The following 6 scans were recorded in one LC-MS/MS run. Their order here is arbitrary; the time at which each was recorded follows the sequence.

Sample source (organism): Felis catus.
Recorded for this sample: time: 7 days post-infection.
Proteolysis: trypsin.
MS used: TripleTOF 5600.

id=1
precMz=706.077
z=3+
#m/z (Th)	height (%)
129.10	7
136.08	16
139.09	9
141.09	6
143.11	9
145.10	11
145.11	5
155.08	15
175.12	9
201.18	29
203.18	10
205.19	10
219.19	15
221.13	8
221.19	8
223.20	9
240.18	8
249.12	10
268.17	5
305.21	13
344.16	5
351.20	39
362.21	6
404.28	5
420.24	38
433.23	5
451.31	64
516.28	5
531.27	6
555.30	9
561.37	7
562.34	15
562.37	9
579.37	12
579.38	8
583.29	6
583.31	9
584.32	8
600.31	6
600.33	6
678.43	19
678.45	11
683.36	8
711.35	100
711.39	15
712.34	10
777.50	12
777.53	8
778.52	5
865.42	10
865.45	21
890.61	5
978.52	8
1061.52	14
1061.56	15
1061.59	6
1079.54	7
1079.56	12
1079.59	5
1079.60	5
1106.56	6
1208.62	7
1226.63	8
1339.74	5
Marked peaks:
- 451.31: y(1)
- 579.38: y(2)
- 678.45: y(3)
- 777.50: y(4)
- 890.61: y(5)
- 420.24: b(1)
- 583.31: b(2)
- 711.35: b(3)
- 865.45: b(5)
- 978.52: b(6)
- 1079.56: b(7)
- 1226.63: b(8)
- 1339.74: b(9)
- 561.37: y(2)-H2O
- 562.34: y(2)-NH3
- 1061.56: b(7)-H2O
- 1208.62: b(8)-H2O
- 555.30: a(2)
- 683.36: a(3)
- 155.08: internal PG
- 249.12: internal TF
- 268.17: internal PGI
- 516.28: internal PGITF
- 136.08: Y immonium
- 305.21: cleaved tag
Peptide: [+304.2054]-DYQPGITFIVVQK[+304.2054]
Match probability: 0.99
RT: 39.4 min

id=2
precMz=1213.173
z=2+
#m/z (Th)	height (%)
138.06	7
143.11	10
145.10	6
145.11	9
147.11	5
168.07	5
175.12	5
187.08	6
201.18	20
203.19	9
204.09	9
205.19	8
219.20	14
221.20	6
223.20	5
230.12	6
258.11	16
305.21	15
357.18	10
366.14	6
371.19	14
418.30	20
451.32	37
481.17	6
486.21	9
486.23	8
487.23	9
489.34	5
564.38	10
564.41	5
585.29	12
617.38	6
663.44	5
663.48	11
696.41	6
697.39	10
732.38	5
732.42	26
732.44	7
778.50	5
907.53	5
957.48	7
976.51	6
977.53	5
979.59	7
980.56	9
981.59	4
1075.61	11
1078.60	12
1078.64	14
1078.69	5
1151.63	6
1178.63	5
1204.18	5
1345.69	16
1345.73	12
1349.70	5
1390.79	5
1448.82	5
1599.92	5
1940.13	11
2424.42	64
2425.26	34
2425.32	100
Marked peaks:
- 451.32: y(1)
- 564.41: y(2)
- 663.48: y(3)
- 778.50: y(4)
- 907.53: y(5)
- 1599.92: y(8)
- 1940.13: y(11)
- 258.11: b(3)
- 371.19: b(4)
- 486.21: b(5)
- 585.29: b(6)
- 957.48: b(9)
- 1075.61: y(13)-H2O^2+
- 230.12: a(3)
- 1204.18: precursor-H2O^2+
- 2425.32: precursor
- 305.21: cleaved tag
Peptide: [+42.0106]-SGALDVLQMK[+304.2054]EEDVLK[+304.2054]
Match probability: 0.99
RT: 47.9 min

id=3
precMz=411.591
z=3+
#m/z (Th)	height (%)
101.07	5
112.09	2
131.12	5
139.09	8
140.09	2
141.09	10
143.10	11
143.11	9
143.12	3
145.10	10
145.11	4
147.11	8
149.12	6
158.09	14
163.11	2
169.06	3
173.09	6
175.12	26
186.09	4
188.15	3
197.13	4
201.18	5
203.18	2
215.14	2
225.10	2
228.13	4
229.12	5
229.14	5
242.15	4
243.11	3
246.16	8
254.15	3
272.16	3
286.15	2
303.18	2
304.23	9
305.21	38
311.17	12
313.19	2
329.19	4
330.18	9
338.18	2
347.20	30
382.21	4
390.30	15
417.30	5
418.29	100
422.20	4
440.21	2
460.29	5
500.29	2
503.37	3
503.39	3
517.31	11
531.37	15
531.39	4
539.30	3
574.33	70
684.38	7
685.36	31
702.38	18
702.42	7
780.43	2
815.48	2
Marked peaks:
- 175.12: y(1)
- 246.16: y(2)
- 347.20: y(3)
- 460.29: y(4)
- 517.31: y(5)
- 574.33: y(6)
- 702.38: y(7)
- 815.48: y(8)
- 418.29: b(1)
- 531.37: b(2)
- 158.09: y(1)-NH3
- 330.18: y(3)-NH3
- 500.29: y(5)-NH3
- 684.38: y(7)-H2O
- 685.36: y(7)-NH3
- 390.30: a(1)
- 503.39: a(2)
- 173.09: internal TA
- 186.09: internal QG
- 228.13: internal GGL
- 254.15: internal GLT-H2O
- 272.16: internal GLT
- 112.09: R-NH3 immonium
- 305.21: cleaved tag
Peptide: [+304.2054]-ILQGGLTAR
Match probability: 0.99
RT: 29.2 min

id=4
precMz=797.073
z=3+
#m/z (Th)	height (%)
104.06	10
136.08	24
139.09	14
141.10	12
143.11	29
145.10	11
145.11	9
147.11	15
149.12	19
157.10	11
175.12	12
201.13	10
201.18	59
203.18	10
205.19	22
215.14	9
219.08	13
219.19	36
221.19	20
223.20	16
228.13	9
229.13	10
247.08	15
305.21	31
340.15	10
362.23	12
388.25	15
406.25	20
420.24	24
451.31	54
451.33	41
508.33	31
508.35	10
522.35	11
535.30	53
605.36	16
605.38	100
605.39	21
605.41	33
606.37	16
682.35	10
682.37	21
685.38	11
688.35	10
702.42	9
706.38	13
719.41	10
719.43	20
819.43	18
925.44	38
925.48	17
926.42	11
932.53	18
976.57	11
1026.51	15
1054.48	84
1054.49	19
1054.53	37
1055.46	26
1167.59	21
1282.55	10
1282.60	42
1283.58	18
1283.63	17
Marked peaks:
- 451.31: y(1)
- 508.35: y(2)
- 605.39: y(3)
- 719.43: y(4)
- 976.57: y(7)
- 406.25: b(1)
- 535.30: b(2)
- 682.37: b(3)
- 925.44: b(5)
- 1054.49: b(6)
- 1167.59: b(7)
- 1282.60: b(8)
- 702.42: y(4)-NH3
- 104.06: M immonium
- 305.21: cleaved tag
Peptide: [+304.2054]-TEFDQEIDMGSLNPGK[+304.2054]
Match probability: 0.99
RT: 36.2 min

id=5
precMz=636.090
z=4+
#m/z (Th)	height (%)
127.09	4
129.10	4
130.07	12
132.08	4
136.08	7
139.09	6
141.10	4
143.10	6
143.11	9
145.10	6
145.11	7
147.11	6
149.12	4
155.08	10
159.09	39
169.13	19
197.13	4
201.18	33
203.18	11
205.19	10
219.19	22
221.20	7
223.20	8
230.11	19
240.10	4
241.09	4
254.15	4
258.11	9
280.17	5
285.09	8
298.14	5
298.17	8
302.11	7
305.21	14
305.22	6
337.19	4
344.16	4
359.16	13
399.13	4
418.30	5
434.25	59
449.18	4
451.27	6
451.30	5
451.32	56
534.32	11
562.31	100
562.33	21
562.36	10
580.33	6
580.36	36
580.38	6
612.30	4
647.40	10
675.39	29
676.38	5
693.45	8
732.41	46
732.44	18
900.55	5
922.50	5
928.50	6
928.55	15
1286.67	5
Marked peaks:
- 451.32: y(1)
- 580.36: y(2)
- 693.45: y(3)
- 922.50: y(5)
- 434.25: b(1)
- 562.31: b(2)
- 675.39: b(3)
- 732.41: b(4)
- 928.55: b(6)
- 1286.67: b(9)
- 562.36: y(2)-H2O
- 534.32: a(2)
- 647.40: a(3)
- 155.08: internal GP
- 280.17: internal PVT-H2O
- 298.17: internal PVT
- 302.11: internal WD
- 449.18: internal FWD
- 159.09: W immonium
- 305.21: cleaved tag
Peptide: [+304.2054]-EQIGPVTQEFWDNLEK[+304.2054]
Match probability: 0.95
RT: 47.9 min

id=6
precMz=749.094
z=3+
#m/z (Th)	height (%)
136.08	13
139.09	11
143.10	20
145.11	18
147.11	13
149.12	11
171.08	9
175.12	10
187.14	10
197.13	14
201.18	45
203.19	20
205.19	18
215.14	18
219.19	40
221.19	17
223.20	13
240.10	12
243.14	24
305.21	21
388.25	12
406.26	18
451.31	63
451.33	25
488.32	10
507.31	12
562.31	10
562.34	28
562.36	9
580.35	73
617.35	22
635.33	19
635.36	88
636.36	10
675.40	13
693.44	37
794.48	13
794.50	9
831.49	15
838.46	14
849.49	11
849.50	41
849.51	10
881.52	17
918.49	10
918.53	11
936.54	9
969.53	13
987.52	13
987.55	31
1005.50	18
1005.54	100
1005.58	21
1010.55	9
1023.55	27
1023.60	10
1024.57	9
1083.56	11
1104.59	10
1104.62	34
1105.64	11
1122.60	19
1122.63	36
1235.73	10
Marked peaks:
- 451.31: y(1)
- 580.35: y(2)
- 693.44: y(3)
- 794.50: y(4)
- 881.52: y(5)
- 1010.55: y(6)
- 406.26: b(1)
- 507.31: b(2)
- 635.36: b(3)
- 849.50: b(5)
- 936.54: b(6)
- 1023.55: b(7)
- 1122.63: b(8)
- 1235.73: b(9)
- 562.34: y(2)-H2O
- 1105.64: y(7)-H2O
- 617.35: b(3)-H2O
- 831.49: b(5)-H2O
- 918.53: b(6)-H2O
- 1005.54: b(7)-H2O
- 1104.62: b(8)-H2O
- 187.14: internal LT-CO
- 215.14: internal LT
- 305.21: cleaved tag
Peptide: [+304.2054]-TTQLTSSVLESTLEK[+304.2054]
Match probability: 0.99
RT: 40.2 min